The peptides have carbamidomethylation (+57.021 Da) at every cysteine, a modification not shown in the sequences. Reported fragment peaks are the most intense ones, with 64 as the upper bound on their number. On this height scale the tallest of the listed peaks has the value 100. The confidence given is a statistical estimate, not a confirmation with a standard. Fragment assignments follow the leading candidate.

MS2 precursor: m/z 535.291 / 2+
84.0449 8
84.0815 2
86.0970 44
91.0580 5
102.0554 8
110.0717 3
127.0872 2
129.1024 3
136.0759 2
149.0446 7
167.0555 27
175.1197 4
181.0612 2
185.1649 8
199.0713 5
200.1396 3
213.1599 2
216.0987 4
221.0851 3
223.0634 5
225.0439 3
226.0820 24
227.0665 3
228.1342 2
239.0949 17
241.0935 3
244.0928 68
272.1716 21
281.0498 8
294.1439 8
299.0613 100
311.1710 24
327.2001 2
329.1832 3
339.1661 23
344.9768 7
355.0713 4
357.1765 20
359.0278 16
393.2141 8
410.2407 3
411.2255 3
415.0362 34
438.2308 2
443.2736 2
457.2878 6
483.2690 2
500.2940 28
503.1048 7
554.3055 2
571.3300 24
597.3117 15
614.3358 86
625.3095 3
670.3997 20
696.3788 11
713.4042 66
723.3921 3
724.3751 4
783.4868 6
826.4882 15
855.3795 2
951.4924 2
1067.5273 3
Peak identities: 175.1197 y1 | 272.1716 y2 | 443.2736 y3 | 500.2940 y4 | 614.3358 y5 | 713.4042 y6 | 826.4882 y7 | 244.0928 b2 | 357.1765 b3 | 483.2690 y4-NH3 | 597.3117 y5-NH3 | 696.3788 y6-NH3 | 226.0820 b2-H2O | 227.0665 b2-NH3 | 339.1661 b3-H2O | 438.2308 b4-H2O | 102.0554 a1 | 216.0987 a2 | 329.1832 a3 | 185.1649 int IV-CO | 200.1396 int NI-CO | 213.1599 int IV | 228.1342 int NI | 327.2001 int NIV | 84.0449 imm. E-H2O | 86.0970 imm. L/I
Interpretation: ENIVNGK[+43.0058]PR [0.90]
Elemental formula: C44H76N16O15; Calculated monoisotopic mass: 1068.5676 Da; Share of listed intensity explained: 55%; Cleavages seen: 7 of 8; Protein: Polyribonucleotide nucleotidyltransferase (pnp, Q9HV59); Neutral mass: 1068.567 Da; Order not fixed by the main ion series: E1-N2

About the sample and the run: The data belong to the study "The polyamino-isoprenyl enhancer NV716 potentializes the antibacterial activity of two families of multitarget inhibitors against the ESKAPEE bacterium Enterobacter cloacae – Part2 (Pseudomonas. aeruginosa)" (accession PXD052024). Origin (species): Pseudomonas aeruginosa BWHPSA046. Recorded for this sample: strain: PAO1; material: total cell lysate; extract: streptavidin enrichment of desthiobiotin-clicked proteins. Protease for the digest: trypsin. Instrument used: Q Exactive Plus. Fragment m/z values are singly charged equivalents where a charge could be assigned, and as recorded otherwise.